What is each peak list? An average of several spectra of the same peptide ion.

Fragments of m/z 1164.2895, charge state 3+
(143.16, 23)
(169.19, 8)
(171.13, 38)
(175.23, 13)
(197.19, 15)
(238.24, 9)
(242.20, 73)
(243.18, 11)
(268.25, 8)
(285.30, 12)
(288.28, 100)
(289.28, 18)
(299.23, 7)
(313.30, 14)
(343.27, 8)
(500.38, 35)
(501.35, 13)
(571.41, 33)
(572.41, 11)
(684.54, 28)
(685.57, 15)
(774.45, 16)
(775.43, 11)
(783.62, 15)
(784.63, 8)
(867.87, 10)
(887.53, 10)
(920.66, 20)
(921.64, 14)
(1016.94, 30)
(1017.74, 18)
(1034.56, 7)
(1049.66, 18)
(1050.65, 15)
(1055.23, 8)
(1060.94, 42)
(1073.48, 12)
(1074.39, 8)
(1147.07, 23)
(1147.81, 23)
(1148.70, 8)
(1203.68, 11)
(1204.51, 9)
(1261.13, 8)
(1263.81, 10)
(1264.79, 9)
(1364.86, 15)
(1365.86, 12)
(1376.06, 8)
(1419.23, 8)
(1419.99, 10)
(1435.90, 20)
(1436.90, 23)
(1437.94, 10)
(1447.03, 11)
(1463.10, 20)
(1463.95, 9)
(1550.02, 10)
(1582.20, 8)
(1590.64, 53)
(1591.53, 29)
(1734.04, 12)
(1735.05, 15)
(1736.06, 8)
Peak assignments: 175.23 [y1+ +R] | 288.28 [y2+ +I] | 500.38 [y4+ +PD] | 571.41 [y5+ +A] | 684.54 [y6+ +I] | 783.62 [y7+ +V] | 920.66 [y8+ +H] | 1049.66 [y9+ +E] | 1263.81 [y11+ +TI] | 1364.86 [y12+ +T] | 1435.90 [y13+ +A] | 1734.04 [y17+] | 867.87 [y17++] | 1016.94 [y20++ +GQL] | 1073.48 [y21++ +I] | 1147.07 [y22++ +F] | 1261.13 [y24++ +DI] | 1419.23 [y27++ +STQ] | 171.13 [b2+ +GL] | 242.20 [b3+ +A] | 313.30 [b4+ +A] | 1055.23 [b23-H2O++] | 143.16 [a2+] | 501.35 [y4+ iso1] | 572.41 [y5+ iso1] | 685.57 [y6+ iso1] | 784.63 [y7+ iso1] | 921.64 [y8+ iso1] | 1050.65 [y9+ iso1] | 1264.79 [y11+ iso1] | 1365.86 [y12+ iso1] | 1735.05 [y17+ iso1]
Plausible peptides:
#1 GLAAPSASSTQDIFIGQLGGAIATTIEHVIAPDIR 0.99
PTMs: none
Intensity explained: 60%
Bonds covered: 20 of 34

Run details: Sample species: Zea mays. Frag. method: HCD. Low-resolution MS/MS; allow 0.5 m/z on fragment masses.